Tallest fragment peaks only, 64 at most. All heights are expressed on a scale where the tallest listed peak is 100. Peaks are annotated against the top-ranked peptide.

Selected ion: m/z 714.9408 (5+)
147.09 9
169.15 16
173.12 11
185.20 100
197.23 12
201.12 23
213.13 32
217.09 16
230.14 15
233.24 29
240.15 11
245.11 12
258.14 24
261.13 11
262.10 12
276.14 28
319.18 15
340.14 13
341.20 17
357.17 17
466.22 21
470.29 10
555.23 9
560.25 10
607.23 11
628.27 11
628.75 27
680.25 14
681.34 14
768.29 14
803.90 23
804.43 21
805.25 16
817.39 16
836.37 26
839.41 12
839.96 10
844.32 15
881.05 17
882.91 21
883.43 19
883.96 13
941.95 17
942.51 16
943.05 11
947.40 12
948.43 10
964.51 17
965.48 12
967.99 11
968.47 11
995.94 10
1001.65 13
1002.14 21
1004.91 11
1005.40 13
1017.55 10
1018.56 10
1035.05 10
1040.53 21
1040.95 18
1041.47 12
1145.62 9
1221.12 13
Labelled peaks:
mz,ion
147.09,y1
185.20,a2
213.13,b2
245.11,y2-NH3
262.10,y2
319.18,y3
341.20,b3
466.22,y4
470.29,b4
680.25,y6
768.29,b7-NH3 or y13^2
803.90,y14^2
817.39,y7
839.41,b15^2 or y15^2
882.91,y16^2
947.40,y17^2 or b17^2
967.99,y26^3
1001.65,y27^3
1005.40,y18^2
1017.55,y9
1018.56,b19^2
1040.53,y19^2
1145.62,y10
Candidate: LVQEVTDFAKTC[Carbamidomethyl]VADESAAN[Deamidated]C[Carbamidomethyl]DKSLHTLFGDK
Conf.: 0.95
Could also be: -
Modified residues: carbamidomethylation on C12, deamidation on N20 and carbamidomethylation on C21 | Theoretical neutral mass: 3569.6654 Da | Share of listed intensity explained: 40% | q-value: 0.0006 | Protein match: Albumin (Alb, P07724) | Taxon: Mus musculus | Order not shown by the fragments: L1-V2, D7-V13, D15-E16, S17-A18, N20-D22, S24-L25, T27-L28

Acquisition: Sample source (organism): Mus musculus. The proteins underwent trypsin digestion. Expect fragment mass errors of up to 0.5 m/z.